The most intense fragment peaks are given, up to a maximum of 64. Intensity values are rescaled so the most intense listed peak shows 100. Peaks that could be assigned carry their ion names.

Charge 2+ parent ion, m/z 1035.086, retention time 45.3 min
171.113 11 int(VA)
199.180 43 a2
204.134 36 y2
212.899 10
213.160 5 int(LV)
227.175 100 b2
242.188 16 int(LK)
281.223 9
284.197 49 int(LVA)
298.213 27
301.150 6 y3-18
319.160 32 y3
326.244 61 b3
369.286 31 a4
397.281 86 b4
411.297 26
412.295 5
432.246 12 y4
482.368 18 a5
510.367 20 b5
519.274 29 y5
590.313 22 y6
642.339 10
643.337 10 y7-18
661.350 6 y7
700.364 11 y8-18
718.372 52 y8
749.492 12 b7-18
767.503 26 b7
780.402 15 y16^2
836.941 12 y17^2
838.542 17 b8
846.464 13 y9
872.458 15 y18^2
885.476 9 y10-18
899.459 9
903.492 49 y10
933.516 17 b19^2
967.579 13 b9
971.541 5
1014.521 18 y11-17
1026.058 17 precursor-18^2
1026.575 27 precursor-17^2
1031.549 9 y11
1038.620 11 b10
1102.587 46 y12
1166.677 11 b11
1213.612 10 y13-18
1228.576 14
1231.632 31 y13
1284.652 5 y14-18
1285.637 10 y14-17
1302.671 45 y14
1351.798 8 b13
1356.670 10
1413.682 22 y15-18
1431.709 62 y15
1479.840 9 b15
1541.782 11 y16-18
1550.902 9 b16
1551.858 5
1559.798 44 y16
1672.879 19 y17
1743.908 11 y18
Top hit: ILVALKEAEAQGKGAASLDGK, 99%
PTMs: none; Elemental formula: C90H157N25O30; Explained intensity: 91%; Cleavages seen: 18 of 20; Neutral mass: 2068.157 Da

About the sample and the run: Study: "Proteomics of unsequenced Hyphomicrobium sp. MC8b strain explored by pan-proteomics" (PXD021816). The sample material stems from Hyphomicrobium sp. MC8b. Conditions of this sample: strain: MC8b; material: cells; medium: mineral minimal medium; time: exponential phase; genome: PRJEB40967. enzyme=trypsin. Instrument for these spectra: Q Exactive HF.